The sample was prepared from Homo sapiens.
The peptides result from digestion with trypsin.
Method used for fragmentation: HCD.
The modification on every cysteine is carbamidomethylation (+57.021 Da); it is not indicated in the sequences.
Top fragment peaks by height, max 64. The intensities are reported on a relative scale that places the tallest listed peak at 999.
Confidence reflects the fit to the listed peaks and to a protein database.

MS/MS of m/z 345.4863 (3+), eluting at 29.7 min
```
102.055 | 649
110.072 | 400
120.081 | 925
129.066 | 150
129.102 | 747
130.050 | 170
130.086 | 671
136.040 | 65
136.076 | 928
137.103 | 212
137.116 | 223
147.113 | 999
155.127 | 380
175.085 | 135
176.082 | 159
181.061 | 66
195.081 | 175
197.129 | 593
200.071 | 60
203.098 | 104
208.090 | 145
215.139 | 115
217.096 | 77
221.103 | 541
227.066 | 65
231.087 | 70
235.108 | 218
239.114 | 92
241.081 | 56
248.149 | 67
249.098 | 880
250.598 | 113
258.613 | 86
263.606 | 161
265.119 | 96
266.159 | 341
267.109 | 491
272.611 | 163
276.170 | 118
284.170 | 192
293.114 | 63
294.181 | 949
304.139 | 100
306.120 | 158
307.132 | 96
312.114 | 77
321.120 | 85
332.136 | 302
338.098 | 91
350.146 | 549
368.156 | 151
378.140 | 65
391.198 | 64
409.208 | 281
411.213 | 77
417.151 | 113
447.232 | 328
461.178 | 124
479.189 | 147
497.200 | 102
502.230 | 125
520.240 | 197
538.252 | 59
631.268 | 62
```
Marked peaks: {"147.11": "y1", "294.18": "y2", "409.21": "y3", "538.25": "y4", "267.11": "b2", "368.16": "b3", "497.20": "b4", "129.10": "y1-H2O", "130.09": "y1-NH3", "276.17": "y2-H2O", "391.20": "y3-H2O", "520.24": "y4-H2O", "350.15": "b3-H2O", "479.19": "b4-H2O", "102.06": "a1", "239.11": "a2", "110.07": "immonium H", "120.08": "immonium F"}
Assignment: EHTEEDFK (prob. 99%)
Formula: C44H63N11O18; Theoretical neutral mass: 1033.4353 Da; Precursor mass error: +1.8 ppm; Explained intensity: 47%; Cleavages seen: 6 of 7; Protein: Large ribosomal subunit protein mL48 (MRPL48, Q96GC5); Species: Homo sapiens; Observed mass: 1033.437 Da; Order taken from the database: E1-H2